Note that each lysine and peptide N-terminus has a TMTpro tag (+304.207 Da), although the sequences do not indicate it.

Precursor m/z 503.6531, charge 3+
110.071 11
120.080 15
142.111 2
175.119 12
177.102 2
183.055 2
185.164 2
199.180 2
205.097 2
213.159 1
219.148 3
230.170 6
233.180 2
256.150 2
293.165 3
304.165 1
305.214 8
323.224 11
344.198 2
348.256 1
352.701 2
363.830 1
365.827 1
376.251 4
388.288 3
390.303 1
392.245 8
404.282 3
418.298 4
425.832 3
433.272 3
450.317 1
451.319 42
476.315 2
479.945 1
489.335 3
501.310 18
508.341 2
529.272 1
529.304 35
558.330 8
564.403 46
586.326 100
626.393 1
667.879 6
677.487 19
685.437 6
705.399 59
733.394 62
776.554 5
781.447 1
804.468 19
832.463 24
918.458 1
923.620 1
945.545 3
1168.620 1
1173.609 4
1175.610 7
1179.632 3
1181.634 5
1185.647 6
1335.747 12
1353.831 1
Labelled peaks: [(110.071, "imm H"), (120.080, "imm F"), (177.102, "internal GF-CO"), (185.164, "internal VI-CO"), (205.097, "internal GF"), (213.159, "internal VI"), (256.150, "b2-H2O++"), (304.165, "internal GFV"), (305.214, "intact tag"), (392.245, "b1"), (451.319, "y1"), (501.310, "a2"), (529.304, "b2"), (558.330, "a3"), (564.403, "y2"), (586.326, "b3"), (677.487, "y3"), (705.399, "a4"), (733.394, "b4"), (776.554, "y4"), (804.468, "a5"), (832.463, "b5"), (923.620, "y5"), (945.545, "b6")]
Peptide matches:
* SHGFVILK, probability 99%
Molecular formula: C59[13C]14H119N13[15N]4O16
Calculated mass: 1507.9372 Da
Precursor mass error: +0.2 ppm
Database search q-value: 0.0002
Species: Mus musculus
Neutral mass: 1507.937 Da

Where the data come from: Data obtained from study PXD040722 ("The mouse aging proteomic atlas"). Species sampled: Mus musculus. Peptides were produced with trypsin as the protease. Instrument used: Orbitrap Fusion Lumos.